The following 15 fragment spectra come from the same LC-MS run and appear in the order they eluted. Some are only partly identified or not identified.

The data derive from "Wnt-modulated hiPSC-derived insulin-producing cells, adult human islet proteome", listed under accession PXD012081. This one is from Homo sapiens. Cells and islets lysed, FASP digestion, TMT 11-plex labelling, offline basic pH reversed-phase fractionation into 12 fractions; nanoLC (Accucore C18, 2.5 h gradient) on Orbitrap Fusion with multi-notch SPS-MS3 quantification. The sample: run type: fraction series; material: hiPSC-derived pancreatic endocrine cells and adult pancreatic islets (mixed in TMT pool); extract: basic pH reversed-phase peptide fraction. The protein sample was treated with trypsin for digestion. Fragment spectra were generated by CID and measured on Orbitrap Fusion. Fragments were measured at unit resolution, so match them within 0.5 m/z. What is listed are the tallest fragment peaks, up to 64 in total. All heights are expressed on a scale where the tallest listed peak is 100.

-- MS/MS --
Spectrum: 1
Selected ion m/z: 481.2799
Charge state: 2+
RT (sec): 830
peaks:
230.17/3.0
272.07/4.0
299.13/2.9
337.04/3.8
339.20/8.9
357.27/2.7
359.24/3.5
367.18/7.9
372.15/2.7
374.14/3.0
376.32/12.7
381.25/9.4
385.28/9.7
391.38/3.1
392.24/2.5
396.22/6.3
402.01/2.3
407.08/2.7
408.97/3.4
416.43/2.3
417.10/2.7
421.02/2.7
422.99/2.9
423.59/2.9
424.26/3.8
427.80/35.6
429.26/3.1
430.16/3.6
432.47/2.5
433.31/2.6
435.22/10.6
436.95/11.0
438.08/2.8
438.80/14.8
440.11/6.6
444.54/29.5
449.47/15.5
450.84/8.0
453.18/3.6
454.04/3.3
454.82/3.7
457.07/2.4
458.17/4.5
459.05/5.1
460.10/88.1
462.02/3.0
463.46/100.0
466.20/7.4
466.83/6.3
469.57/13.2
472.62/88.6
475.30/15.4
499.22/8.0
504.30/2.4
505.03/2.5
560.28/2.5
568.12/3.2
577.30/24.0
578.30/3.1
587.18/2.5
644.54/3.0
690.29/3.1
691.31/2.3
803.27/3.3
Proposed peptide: [Acetyl]-ASALNSK[TMT6plex]
How sure: 99%
Alternatives: nothing close
Error: +1.0 ppm | Explained intensity: 41% | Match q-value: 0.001
Assignments:
376.32  y1
463.46  y2
577.30  y3
381.25  y5++
272.07  b3
385.28  b4
499.22  b5
359.24  y1-NH3
367.18  b4-H2O
472.62  parent-H2O++
578.30  y3 M+1

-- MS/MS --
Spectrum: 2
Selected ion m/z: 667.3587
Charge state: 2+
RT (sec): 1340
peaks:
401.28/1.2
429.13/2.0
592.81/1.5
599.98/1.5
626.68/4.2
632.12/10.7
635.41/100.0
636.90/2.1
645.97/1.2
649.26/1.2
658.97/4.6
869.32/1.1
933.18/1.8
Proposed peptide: [TMT6plex]-NM[Oxidation]QNAEIIR
How sure: 60%
Alternatives: nothing close
Assignments:
401.28  y3

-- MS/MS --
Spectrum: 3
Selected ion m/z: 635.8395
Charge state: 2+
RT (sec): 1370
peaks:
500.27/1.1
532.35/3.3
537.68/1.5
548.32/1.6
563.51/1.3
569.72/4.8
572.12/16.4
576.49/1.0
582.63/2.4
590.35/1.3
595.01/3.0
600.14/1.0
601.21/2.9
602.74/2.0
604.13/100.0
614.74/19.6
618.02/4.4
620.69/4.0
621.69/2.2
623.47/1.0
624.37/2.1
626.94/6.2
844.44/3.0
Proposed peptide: [TMT6plex]-SATIVM[Oxidation]M[Oxidation]TR
How sure: 60%
Alternatives: nothing close
Assignments:
626.94  parent-H2O++

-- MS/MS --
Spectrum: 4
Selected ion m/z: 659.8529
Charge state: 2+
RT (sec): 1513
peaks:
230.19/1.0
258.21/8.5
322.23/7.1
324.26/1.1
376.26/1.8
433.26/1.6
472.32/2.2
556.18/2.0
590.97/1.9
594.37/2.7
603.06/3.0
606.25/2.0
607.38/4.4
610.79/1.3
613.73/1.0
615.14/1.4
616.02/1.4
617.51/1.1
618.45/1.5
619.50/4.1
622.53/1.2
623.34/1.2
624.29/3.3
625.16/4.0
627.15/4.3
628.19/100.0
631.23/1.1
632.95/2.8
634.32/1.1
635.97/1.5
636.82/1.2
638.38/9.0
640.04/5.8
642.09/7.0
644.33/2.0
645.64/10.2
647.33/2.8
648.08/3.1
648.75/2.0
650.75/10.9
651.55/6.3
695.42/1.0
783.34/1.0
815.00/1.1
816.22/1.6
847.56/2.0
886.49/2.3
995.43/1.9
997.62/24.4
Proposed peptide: [TMT6plex]-NQPVTLDM[Oxidation]R
How sure: 90%
Alternatives: nothing close
Error: -0.1 ppm | Explained intensity: 17% | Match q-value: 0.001
Assignments:
322.23  y2
472.32  b2
997.62  b7
650.75  parent-H2O++

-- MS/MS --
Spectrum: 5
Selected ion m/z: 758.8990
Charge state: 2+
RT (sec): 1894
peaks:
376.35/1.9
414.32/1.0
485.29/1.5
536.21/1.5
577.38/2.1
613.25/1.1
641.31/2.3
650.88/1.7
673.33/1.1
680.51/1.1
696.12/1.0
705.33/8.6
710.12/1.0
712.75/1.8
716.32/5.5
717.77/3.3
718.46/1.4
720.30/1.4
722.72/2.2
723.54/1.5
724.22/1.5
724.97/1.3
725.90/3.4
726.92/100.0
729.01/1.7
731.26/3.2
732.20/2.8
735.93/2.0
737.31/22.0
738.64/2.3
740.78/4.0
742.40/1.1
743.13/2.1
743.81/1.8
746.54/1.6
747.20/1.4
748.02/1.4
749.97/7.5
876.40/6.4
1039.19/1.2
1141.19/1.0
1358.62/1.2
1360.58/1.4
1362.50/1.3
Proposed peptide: [TMT6plex]-TM[Oxidation]YPGSC[Carbamidomethyl]VK[TMT6plex]
How sure: 90%
Alternatives: nothing close
Error: +0.2 ppm | Explained intensity: 14% | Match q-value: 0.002
Assignments:
722.72  y4
876.40  y6
641.31  b3
738.64  b4
705.33  y4-NH3
749.97  parent-H2O++

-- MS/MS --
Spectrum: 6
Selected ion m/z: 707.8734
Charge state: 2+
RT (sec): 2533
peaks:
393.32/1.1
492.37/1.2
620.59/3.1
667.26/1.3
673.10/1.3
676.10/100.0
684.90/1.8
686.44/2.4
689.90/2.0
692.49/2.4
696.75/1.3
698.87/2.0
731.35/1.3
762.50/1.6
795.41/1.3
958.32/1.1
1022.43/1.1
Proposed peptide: [TMT6plex]-YVQPM[Oxidation]ASFAR
How sure: 90%
Alternatives: nothing close
Error: +3.2 ppm | Explained intensity: 3% | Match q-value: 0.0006
Assignments:
492.37  b2
620.59  b3

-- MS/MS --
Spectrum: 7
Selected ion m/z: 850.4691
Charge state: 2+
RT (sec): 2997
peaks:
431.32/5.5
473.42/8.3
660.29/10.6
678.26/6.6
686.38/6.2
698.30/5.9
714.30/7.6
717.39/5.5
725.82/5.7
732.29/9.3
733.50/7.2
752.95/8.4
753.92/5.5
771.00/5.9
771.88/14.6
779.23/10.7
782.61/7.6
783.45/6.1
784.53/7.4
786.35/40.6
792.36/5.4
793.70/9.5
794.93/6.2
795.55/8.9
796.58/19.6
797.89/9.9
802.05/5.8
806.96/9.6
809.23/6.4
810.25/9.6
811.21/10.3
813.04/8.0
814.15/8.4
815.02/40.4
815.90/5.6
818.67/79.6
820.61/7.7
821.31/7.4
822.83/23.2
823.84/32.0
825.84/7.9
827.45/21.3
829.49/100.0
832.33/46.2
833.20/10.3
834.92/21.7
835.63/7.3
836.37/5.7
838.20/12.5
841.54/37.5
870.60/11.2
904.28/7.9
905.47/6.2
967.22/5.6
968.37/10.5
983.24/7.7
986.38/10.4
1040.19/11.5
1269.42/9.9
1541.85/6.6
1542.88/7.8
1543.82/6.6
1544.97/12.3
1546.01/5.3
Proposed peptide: [TMT6plex]-GGSPGEGVLGPPPPPR
How sure: 90%
Alternatives: nothing close
Error: -1.2 ppm | Explained intensity: 13% | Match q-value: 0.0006
Assignments:
660.29  y6
717.39  y7
986.38  y10
1269.42  y13
431.32  b3
714.30  b6
983.24  b9
1040.19  b10
686.38  a6
841.54  parent-H2O++

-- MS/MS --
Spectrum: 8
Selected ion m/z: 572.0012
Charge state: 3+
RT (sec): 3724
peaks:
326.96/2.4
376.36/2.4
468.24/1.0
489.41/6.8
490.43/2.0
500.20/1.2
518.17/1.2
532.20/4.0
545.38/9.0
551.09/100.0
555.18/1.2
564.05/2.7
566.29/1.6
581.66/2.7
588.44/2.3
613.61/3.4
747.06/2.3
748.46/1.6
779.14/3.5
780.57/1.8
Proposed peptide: [TMT6plex]-RFFM[Oxidation]GNQVLK[TMT6plex]
How sure: 90%
Alternatives: nothing close
Error: +0.9 ppm | Explained intensity: 13% | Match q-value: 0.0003
Assignments:
376.36  y1
489.41  y2
588.44  y3
564.05  b7++
613.61  b8++
490.43  y2 M+1

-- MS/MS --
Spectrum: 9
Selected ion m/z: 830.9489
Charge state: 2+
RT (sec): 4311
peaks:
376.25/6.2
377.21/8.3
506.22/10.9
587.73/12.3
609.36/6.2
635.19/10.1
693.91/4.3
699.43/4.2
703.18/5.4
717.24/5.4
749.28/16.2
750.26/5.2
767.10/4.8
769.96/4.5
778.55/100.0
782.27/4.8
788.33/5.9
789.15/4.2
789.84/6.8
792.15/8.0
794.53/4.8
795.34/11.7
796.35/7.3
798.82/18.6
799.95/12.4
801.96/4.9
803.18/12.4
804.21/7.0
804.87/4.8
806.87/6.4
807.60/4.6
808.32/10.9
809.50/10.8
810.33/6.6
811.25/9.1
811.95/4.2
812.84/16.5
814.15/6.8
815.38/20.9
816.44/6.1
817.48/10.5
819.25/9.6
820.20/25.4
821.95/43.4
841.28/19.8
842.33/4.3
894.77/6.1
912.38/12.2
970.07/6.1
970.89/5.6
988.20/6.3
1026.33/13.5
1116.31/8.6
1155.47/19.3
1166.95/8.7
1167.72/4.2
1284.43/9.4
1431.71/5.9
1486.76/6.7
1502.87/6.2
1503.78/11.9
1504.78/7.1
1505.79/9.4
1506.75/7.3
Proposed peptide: [TMT6plex]-FEENAPAQSIGIR
How sure: 99%
Alternatives: nothing close
Error: +3.0 ppm | Explained intensity: 36% | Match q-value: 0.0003
Assignments:
841.28  y8
912.38  y9
1026.33  y10
1155.47  y11
1284.43  y12
377.21  b1
506.22  b2
635.19  b3
749.28  b4
820.20  b5
988.20  b7
1116.31  b8
1486.76  b12
803.18  b5-NH3
792.15  a5
821.95  parent-H2O++
750.26  b4 M+1
804.21  b5-NH3 M+1
842.33  y8 M+1

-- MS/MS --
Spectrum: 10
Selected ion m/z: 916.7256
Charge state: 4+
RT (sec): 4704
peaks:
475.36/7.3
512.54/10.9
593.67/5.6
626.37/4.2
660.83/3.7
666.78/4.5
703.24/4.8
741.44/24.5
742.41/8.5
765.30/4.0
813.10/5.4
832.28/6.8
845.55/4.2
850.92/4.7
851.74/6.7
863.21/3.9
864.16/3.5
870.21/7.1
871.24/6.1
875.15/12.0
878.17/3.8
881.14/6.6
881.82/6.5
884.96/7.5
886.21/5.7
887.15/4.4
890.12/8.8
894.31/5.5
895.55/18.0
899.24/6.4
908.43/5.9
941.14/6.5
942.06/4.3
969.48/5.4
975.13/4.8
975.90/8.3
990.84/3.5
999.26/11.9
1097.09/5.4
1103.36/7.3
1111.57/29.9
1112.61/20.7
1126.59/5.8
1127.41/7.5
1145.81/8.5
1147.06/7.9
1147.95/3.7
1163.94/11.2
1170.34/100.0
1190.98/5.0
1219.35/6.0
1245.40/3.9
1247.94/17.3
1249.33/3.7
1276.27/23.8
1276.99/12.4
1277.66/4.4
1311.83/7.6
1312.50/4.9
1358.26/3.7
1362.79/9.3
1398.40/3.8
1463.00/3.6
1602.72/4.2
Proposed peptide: [TMT6plex]-GPGAGGDEATAGGGSAPQPPRLEYYESEK[TMT6plex]K[TMT6plex]
How sure: 99%
Alternatives: nothing close
Error: -1.4 ppm | Explained intensity: 45% | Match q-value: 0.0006
Assignments:
475.36  y4++
999.26  y12++
1111.57  y14++
1219.35  y17++
1247.94  y18++
1276.27  y19++
1311.83  y20++
875.15  y20+++
626.37  b6
741.44  b7
870.21  b8
1170.34  b12
1358.26  b26++
742.41  b7 M+1

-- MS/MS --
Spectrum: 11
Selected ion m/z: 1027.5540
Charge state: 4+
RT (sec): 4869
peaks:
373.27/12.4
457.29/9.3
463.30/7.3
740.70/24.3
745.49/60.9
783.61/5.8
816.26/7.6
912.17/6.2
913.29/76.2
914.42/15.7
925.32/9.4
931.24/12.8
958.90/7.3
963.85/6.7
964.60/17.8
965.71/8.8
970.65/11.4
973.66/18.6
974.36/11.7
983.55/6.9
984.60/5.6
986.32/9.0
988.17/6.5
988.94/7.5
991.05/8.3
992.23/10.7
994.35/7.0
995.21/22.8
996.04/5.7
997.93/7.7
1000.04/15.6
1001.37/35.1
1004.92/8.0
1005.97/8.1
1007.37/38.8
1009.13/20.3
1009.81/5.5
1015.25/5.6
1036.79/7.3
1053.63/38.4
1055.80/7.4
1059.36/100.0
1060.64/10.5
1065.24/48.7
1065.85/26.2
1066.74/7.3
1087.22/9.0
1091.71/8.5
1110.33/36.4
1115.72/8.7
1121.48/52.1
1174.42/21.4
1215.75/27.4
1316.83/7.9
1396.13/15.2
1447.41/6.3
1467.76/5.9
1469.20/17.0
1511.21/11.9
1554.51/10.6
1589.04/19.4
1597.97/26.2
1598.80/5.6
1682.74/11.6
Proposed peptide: [TMT6plex]-STELK[TMT6plex]TEIK[TMT6plex]EEEDQPSTSATQSSPAPGQSK[TMT6plex]
How sure: 90%
Alternatives: nothing close
Error: +4.6 ppm | Explained intensity: 32% | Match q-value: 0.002
Assignments:
463.30  y2
745.49  y5
373.27  y5++
913.29  y7
457.29  y7++
1215.75  y10
1316.83  y11
988.94  b11++
1396.13  b19++
931.24  b19+++
1511.21  b21++
1554.51  b22++
1036.79  b22+++
1597.97  b23++
1065.85  b23+++
983.55  y8-NH3
1589.04  b23-H2O++
914.42  y7 M+1

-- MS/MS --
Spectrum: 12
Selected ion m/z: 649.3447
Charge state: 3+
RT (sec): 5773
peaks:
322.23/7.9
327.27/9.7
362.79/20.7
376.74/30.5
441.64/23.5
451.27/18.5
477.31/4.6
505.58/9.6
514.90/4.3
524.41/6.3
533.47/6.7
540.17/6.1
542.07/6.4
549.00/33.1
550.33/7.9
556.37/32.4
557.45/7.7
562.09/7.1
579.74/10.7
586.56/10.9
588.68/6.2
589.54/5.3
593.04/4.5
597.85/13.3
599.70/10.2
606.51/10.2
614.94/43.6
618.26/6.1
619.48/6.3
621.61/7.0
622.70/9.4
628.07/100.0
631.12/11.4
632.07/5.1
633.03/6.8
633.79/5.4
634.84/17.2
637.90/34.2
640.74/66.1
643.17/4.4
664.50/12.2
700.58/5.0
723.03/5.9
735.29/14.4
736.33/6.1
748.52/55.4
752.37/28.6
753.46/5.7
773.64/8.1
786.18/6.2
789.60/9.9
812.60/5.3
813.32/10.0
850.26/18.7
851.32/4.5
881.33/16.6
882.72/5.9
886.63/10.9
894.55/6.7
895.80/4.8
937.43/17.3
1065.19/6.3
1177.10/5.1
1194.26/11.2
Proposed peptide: [TMT6plex]-VINPVEQSDANVEFR
How sure: 99%
Alternatives: nothing close
Error: +0.8 ppm | Explained intensity: 43% | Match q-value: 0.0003
Assignments:
322.23  y2
451.27  y3
550.33  y4
664.50  y5
735.29  y6
850.26  y7
937.43  y8
1194.26  y10
597.85  y10++
556.37  b3
327.27  b4++
752.37  b5
376.74  b5++
881.33  b6
505.58  b7++
549.00  b8++
606.51  b9++
748.52  b12++
813.32  b13++
886.63  b14++
557.45  b3 M+1
736.33  y6 M+1
753.46  b5 M+1
851.32  y7 M+1

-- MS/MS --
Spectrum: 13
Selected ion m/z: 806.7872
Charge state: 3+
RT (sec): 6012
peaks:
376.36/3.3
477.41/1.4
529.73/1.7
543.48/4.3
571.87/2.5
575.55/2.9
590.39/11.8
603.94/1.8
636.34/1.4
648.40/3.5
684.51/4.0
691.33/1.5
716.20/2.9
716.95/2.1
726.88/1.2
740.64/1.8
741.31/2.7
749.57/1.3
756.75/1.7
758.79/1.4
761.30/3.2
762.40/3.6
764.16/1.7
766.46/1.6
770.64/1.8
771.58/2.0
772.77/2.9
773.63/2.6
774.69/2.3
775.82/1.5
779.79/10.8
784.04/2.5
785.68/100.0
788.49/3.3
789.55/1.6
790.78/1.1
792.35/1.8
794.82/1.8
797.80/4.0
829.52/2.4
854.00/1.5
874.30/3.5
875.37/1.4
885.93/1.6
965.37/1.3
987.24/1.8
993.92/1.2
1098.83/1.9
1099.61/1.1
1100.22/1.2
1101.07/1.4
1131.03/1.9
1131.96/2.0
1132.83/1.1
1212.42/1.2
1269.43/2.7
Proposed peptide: [TMT6plex]-K[TMT6plex]TM[Oxidation]QGEGPQLLLSEAVSR
How sure: 90%
Alternatives: nothing close
Error: +1.8 ppm | Explained intensity: 10% | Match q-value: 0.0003
Assignments:
648.40  y6
761.30  y7
874.30  y8
1269.43  y12
716.20  b9++
772.77  b10++
829.52  b11++
875.37  y8 M+1

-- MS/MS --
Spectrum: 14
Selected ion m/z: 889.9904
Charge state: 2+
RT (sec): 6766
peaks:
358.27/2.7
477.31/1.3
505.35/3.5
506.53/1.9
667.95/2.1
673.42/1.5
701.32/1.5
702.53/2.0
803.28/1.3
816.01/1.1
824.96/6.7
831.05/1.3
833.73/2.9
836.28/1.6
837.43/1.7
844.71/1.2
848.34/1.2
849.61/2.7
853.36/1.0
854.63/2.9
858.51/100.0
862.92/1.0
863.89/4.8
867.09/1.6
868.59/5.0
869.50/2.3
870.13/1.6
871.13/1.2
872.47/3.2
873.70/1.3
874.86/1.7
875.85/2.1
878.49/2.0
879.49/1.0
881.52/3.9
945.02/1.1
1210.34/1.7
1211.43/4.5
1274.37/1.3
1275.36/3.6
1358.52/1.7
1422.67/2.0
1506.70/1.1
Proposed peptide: [TMT6plex]-QFPVM[Oxidation]TEAITQIR
How sure: 60%
Alternatives: nothing close
Assignments:
358.27  b1
505.35  b2
702.53  y12-H2O++

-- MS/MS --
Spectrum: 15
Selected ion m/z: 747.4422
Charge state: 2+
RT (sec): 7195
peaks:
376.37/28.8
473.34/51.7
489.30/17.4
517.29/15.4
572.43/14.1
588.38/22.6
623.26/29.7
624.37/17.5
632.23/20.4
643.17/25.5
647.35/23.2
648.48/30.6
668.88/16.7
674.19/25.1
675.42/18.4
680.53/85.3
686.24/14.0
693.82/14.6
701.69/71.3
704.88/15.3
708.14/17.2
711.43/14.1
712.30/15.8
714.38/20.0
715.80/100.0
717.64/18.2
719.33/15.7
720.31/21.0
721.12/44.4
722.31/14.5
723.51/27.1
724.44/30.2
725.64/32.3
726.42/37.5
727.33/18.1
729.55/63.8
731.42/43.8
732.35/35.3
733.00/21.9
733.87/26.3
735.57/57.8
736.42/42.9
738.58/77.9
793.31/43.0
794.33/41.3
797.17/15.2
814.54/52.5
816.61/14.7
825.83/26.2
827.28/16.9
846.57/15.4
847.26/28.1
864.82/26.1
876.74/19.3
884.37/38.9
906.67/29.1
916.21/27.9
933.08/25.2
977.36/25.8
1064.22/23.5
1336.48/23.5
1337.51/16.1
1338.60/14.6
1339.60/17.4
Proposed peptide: [TMT6plex]-SLSALLGC[Carbamidomethyl]SK[TMT6plex]
How sure: 99%
Alternatives: nothing close
Error: +0.6 ppm | Explained intensity: 25% | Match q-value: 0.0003
Assignments:
376.37  y1
623.26  y3
680.53  y4
793.31  y5
906.67  y6
517.29  b3
588.38  b4
701.69  b5
814.54  b6
489.30  a3 or y7++
738.58  parent-H2O++